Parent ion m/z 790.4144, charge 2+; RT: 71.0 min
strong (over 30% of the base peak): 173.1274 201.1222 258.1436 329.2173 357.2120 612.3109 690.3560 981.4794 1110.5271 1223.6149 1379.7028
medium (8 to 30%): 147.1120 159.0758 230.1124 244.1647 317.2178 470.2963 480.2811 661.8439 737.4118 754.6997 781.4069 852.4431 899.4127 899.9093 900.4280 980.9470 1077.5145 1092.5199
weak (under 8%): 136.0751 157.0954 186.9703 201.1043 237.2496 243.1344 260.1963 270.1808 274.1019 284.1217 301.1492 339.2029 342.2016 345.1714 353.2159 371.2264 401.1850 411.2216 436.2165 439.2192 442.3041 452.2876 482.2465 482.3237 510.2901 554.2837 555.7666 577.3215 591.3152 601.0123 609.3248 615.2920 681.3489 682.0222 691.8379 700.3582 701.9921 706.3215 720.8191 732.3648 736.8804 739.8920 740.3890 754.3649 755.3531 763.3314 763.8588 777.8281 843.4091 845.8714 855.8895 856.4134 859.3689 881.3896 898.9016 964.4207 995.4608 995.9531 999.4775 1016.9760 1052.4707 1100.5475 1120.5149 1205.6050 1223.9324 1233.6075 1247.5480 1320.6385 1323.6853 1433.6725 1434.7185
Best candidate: TVGVIEEDKEYGIK (confidence 0.99)
Mods: none | Theoretical neutral mass: 1578.8141 Da | Error: +0.1 ppm | Explained intensity: 72% | Bond coverage: 13 of 13 | Neutral mass: 1578.814 Da | Order not fixed by the main ion series: none
Peak annotations: {"690.3560": "y12++", "1223.6149": "y10", "173.1274": "a2", "1110.5271": "y9", "258.1436": "b3", "329.2173": "a4", "201.1222": "b2", "1379.7028": "y12", "981.4794": "y8", "357.2120": "b4", "612.3109": "y10++", "737.4118": "y6", "852.4431": "y7", "480.2811": "y4", "147.1120": "y1", "781.4069": "precursor-H2O++", "317.2178": "y3", "1092.5199": "y9-H2O", "470.2963": "b5", "661.8439": "y11++", "609.3248": "y5", "1100.5475": "b10", "452.2876": "b5-H2O", "740.3890": "y13++ iso1", "339.2029": "b4-H2O", "739.8920": "y13++", "1320.6385": "b12", "136.0751": "immonium Y", "1205.6050": "y10-H2O", "270.1808": "int(GVI)", "555.7666": "y9++", "482.2465": "y8-H2O++", "243.1344": "int(IE)", "843.4091": "b8", "260.1963": "y2", "681.3489": "y12-H2O++", "157.0954": "int(VG)", "342.2016": "int(VIE)", "591.3152": "y5-H2O", "442.3041": "a5"}

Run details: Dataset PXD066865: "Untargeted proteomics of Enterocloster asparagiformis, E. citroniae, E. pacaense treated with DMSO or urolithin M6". Conditions of this sample: material: cell lysate; treatment: vehicle (DMSO); time: 4 h. Protease for the digest: trypsin. Data were collected on Orbitrap Fusion.